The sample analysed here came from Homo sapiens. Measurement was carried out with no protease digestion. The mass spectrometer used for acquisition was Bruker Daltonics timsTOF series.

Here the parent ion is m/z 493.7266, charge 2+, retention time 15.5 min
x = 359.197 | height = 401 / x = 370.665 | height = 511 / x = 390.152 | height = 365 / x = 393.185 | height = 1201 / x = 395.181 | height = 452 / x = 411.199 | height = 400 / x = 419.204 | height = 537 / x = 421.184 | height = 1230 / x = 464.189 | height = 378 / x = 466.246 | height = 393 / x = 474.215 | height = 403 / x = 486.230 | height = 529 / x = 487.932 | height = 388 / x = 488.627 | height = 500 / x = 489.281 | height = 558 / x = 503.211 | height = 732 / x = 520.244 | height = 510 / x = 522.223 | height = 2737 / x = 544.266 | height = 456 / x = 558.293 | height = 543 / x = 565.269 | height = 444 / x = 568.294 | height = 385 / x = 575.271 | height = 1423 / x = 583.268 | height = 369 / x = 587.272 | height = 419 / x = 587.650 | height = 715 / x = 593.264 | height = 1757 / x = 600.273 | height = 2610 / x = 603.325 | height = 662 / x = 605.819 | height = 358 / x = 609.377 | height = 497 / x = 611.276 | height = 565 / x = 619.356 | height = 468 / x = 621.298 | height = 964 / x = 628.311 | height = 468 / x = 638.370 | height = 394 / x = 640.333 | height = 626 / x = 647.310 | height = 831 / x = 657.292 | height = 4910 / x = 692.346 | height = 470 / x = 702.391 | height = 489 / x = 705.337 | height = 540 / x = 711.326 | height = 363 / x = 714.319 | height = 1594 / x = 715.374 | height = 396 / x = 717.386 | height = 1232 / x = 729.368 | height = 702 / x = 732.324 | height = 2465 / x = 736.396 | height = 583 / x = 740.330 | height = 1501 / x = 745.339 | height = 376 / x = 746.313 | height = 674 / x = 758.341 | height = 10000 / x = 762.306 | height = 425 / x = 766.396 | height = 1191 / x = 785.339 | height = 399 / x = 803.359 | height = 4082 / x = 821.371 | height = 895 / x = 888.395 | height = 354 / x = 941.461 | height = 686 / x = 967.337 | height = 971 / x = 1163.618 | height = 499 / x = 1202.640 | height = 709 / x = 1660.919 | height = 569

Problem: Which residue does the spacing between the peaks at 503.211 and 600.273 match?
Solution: The difference is 97.062, which corresponds to proline (P), residue mass 97.053.

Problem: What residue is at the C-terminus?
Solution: F, phenylalanine.

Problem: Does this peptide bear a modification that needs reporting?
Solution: No modifications to list.

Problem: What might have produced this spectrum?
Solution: EVTGPHEAF - 0.99

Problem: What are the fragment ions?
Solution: 370.665 (y7-18^2), 393.185 (int(TGPH)), 411.199 (b8^2), 421.184 (int(GPHE)), 503.211 (y4), 600.273 (y5), 621.298 (b6), 657.292 (y6), 732.324 (b7-18), 740.330 (y7-18), 758.341 (y7), 803.359 (b8-18), 821.371 (b8)

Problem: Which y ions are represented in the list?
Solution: y4, y5, y6 and y7.